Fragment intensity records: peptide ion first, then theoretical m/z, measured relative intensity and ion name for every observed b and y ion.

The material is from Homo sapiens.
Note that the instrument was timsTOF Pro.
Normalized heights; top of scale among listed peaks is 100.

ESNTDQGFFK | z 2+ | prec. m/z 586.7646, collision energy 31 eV
217.082 40 b2
294.181 52 y2
331.125 51 b3
441.250 81 y3
498.271 46 y4
626.330 100 y5
732.279 29 b7
741.357 35 y6
842.404 50 y7
956.447 27 y8
1026.416 38 b9
1043.479 49 y9

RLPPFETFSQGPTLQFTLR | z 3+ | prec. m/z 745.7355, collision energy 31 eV
270.192 40 b2
332.692 28 y5^2
370.708 14 b6^2
389.235 36 y6^2
439.758 57 y7^2
488.285 62 y8^2
516.795 49 y9^2
536.319 69 y4
538.282 53 b9^2
580.825 25 y10^2
611.366 35 b5
630.822 100 b11^2
664.378 68 y5
740.409 31 b6
777.462 36 y6
786.414 44 b14^2
841.457 53 b7
878.509 47 y7
975.562 51 y8
988.525 30 b8
1032.584 68 y9
1075.557 32 b9
1160.642 45 y10
1203.616 39 b10
1260.637 12 b11

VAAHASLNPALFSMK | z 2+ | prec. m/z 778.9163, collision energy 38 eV
278.153 48 y2
365.185 61 y3
379.209 100 b4
450.246 55 b5
512.254 40 y4
537.278 50 b6
625.338 55 y5
650.362 72 b7
696.375 40 y6
764.405 45 b8
793.428 37 y7
861.458 47 b9
907.471 19 y8
1020.555 14 y9
1045.579 40 b11
1107.587 27 y10
1178.624 51 y11
1192.647 21 b12

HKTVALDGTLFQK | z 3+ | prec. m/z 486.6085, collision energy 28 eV
266.161 44 b2
275.171 58 y2
367.209 22 b3
422.240 22 y3
462.251 100 b9^2
466.277 30 b4
496.774 48 y9^2
535.324 35 y4
537.314 40 b5
636.372 39 y5
650.398 39 b6
693.393 45 y6
808.420 33 y7
921.504 14 y8
923.495 28 b9
1036.579 20 b10

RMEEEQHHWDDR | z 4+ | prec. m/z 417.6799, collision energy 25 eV
288.149 70 b2
290.146 65 y2
405.173 46 y3
417.191 100 b3
546.234 46 b4
591.252 70 y4
728.311 7 y5

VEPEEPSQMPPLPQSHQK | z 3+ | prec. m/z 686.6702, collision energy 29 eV
412.230 86 y3
516.285 58 y9^2
627.321 48 y5
724.374 81 y6
737.877 11 y13^2
896.400 89 b8
915.446 100 y16^2
934.510 91 y8
1031.563 37 y9
1162.604 67 y10

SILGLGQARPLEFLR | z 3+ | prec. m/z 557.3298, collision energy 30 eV
501.298 67 y8^2
650.380 93 y11^2
678.891 100 y12^2
735.433 76 y13^2
774.451 81 y6

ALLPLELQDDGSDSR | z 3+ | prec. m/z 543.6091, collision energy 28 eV
440.176 100 y8^2
464.210 7 y4
508.349 48 b5
521.231 45 y5
636.258 52 y6
637.392 38 b6
750.476 14 b7
751.285 19 y7
879.344 54 y8
1121.471 9 y10

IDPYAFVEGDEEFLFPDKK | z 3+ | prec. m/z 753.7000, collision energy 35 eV
275.208 80 y2
326.171 69 b3
390.235 43 y3
487.287 58 y4
512.279 52 y8^2
634.314 100 y10^2
634.356 67 y5
707.340 36 b6
747.440 30 y6
776.880 52 y13^2
850.414 47 y14^2
885.933 85 y15^2
894.508 33 y7
967.465 59 y16^2
1015.991 65 y17^2
1023.551 31 y8

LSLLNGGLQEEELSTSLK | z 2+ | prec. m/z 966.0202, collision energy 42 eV
314.207 47 b3
347.229 36 y3
427.292 75 b4
448.277 68 y4
535.309 33 y5
541.334 100 b5
648.393 69 y6
655.377 50 b7
768.461 6 b8
777.435 76 y7
906.478 76 y8
1025.563 14 b10
1035.520 16 y9
1154.605 49 b11
1163.579 53 y10
1276.663 15 y11
1390.706 14 y13
1396.732 36 b13
1504.749 34 y14

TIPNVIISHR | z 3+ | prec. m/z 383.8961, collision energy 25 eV
215.139 19 b2
399.210 48 y3
468.275 61 y8^2
512.294 100 y4
625.378 95 y5
724.446 39 y6
838.489 43 y7
838.503 36 b8

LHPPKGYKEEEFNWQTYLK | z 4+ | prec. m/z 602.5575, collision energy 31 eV
251.150 76 b2
260.197 52 y2
287.179 65 b5^2
423.260 43 y3
445.256 34 b4
524.308 34 y4
590.311 32 b10^2
630.372 21 b6
652.366 84 y5
728.367 100 b12^2
743.846 55 y11^2
785.388 24 b13^2
793.436 21 b7
838.446 54 y6
917.936 21 y14^2
921.531 15 b8
952.489 31 y7
981.983 24 y15^2
1099.557 11 y8

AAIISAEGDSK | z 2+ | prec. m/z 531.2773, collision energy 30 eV
234.145 70 y2
256.166 94 b3
349.172 20 y3
369.250 47 b4
406.193 40 y4
456.282 18 b5
535.236 74 y5
606.273 41 y6
693.305 98 y7
806.389 100 y8
919.473 38 y9
990.510 9 y10